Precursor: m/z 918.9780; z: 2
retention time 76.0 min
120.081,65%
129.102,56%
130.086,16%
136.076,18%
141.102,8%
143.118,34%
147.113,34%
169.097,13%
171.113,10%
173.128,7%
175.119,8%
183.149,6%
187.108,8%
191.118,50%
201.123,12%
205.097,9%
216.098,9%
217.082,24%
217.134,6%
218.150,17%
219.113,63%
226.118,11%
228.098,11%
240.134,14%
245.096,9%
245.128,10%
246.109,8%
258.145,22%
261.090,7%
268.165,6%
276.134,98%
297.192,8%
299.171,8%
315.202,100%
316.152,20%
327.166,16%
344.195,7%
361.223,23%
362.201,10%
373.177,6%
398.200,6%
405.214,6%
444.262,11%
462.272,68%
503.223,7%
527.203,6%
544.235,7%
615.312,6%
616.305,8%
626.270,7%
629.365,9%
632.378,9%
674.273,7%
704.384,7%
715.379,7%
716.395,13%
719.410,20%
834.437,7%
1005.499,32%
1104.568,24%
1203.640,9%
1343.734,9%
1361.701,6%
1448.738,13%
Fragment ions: [(147.113, "y_1"), (218.150, "y_2"), (315.202, "y_3"), (462.272, "y_4"), (632.378, "y_6"), (719.410, "y_7"), (834.437, "y_8"), (1005.499, "y_10"), (1104.568, "y_11"), (1203.640, "y_12"), (1361.701, "y_14"), (1448.738, "y_15"), (219.113, "b_2"), (276.134, "b_3"), (129.102, "y_1-H2O"), (130.086, "y_1-NH3"), (201.123, "y_2-NH3"), (297.192, "y_3-H2O"), (444.262, "y_4-H2O"), (616.305, "b_7-H2O"), (715.379, "b_8-H2O"), (191.118, "a_2"), (141.102, "internal PA-CO"), (143.118, "internal GI-CO"), (169.097, "internal PA"), (171.113, "internal GI"), (205.097, "internal FG"), (217.134, "internal FP-CO"), (228.098, "internal SGT-H2O"), (240.134, "internal GIS-H2O"), (245.128, "internal FP"), (246.109, "internal SGT"), (258.145, "internal GIS"), (405.214, "internal FGIS"), (120.081, "F immonium")]
Leading candidate: AFGISGTVVGNDSGIFPAK (99%)
Elemental formula: C83H129N21O26 | Calculated monoisotopic mass: 1835.9418 Da | Precursor mass error: -0.2 ppm | Matched intensity: 75% | Protein's organism: Treponema denticola

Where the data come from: The sample is from Treponema denticola ATCC 35405. Recorded for this sample: strain: ATCC 35405. The digestion used trypsin. Instrument: Q Exactive.